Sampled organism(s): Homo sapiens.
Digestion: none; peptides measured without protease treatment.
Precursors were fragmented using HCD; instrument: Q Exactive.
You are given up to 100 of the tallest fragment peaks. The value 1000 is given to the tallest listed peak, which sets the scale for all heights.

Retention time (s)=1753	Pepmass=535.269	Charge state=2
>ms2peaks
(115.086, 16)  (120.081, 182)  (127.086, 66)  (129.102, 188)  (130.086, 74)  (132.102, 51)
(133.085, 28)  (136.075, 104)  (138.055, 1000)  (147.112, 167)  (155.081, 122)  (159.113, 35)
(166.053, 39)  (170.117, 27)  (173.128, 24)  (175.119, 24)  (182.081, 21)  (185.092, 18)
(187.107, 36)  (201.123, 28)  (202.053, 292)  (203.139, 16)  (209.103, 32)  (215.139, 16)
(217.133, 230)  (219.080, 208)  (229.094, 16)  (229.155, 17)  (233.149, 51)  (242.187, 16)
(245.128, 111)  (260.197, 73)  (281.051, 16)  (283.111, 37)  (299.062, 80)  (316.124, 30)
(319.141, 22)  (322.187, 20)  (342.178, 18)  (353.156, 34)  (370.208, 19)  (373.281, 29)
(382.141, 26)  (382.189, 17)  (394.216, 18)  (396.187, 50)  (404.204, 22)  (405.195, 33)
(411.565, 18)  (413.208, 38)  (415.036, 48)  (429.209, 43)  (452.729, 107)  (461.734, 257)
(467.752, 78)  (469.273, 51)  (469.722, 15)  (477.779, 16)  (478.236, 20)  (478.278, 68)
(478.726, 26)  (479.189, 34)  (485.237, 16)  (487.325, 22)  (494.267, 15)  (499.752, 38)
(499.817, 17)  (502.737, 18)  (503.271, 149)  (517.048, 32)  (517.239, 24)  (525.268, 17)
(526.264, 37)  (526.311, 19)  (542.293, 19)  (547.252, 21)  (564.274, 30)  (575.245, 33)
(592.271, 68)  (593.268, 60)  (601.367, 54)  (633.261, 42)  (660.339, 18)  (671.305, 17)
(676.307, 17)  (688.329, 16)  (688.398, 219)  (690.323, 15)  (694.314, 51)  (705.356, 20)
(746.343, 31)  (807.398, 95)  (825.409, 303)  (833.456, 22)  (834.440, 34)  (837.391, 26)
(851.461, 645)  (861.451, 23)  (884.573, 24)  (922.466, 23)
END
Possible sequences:
  FPPKDDHTL, 99%
Molecular formula: C49H72N12O15
Theoretical neutral mass: 1068.5240 Da
Matched intensity: 25%
Backbone bonds with an ion: 7 of 8
Protein: DNA topoisomerase 2-alpha (TOP2A, P11388)
Residues: 818-826
Precursor neutral mass: 1068.523 Da
Order taken from the database: K4-D5
Ion assignments:
ion	m/z
imm. F	120.081
y1	132.102
y2-H2O	215.139
a2	217.133
y2	233.149
b2	245.128
b3	342.178
y3	370.208
y7-H2O++	404.204
y7++	413.208
y8-H2O++	452.729
y8++	461.734
b8++	469.722
y4	485.237
precursor-H2O++	526.264
internal PKDDH	593.268
internal PPKDDH	690.323
internal PKDDHT	694.314
y7-H2O	807.398
y7	825.409
b7	837.391
y8	922.466